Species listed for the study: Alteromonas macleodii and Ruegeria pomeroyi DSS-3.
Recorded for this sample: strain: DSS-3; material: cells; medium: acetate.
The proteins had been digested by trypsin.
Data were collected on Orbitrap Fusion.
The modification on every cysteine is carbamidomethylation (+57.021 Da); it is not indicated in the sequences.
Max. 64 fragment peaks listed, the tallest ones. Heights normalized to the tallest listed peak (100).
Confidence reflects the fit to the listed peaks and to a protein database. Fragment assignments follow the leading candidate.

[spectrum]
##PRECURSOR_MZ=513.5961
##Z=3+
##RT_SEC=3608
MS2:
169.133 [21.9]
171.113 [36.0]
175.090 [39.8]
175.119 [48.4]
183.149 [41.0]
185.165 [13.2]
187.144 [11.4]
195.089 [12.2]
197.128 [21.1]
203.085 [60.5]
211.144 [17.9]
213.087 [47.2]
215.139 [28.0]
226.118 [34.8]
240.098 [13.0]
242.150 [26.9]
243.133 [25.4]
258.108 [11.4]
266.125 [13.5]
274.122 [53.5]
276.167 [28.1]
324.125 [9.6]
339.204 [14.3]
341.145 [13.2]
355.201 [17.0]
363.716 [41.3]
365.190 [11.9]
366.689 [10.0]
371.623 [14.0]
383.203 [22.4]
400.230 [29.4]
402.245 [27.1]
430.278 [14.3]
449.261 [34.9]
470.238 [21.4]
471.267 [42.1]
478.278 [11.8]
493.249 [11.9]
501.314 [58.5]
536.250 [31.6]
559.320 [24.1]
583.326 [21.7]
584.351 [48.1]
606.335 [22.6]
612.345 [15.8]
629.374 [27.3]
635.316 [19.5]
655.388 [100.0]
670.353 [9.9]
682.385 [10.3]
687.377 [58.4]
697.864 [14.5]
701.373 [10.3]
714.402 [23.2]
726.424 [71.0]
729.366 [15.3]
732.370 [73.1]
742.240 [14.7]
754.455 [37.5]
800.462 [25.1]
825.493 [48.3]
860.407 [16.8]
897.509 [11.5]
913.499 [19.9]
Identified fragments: 175.119: y1+, 215.139: a2+, 243.133: b2+, 341.145: DPQ internal, 355.201: y6-NH3++, 363.716: y6++, 402.245: y3+, 501.314: y4+, 612.345: y5-NH3+, 629.374: y5+, 726.424: y6+
ID: LEEQTPDPQVQVR 99%
Modifications: none
Precursor error: -4.7 ppm
Intensity explained: 21%
Bonds covered: 6 of 12
Neutral mass: 1537.766 Da
Order taken from the database: L1-E2, E3-D7, Q11-V12
Likely interfering peptide: IAGHVQVTPVMETR, 3+, precursor 513.28. Ions: 242.150: b3+, 276.167: y2+, 478.278: b5+, 536.250: y4+, 606.335: b6+, 635.316: y5+, 732.370: y6+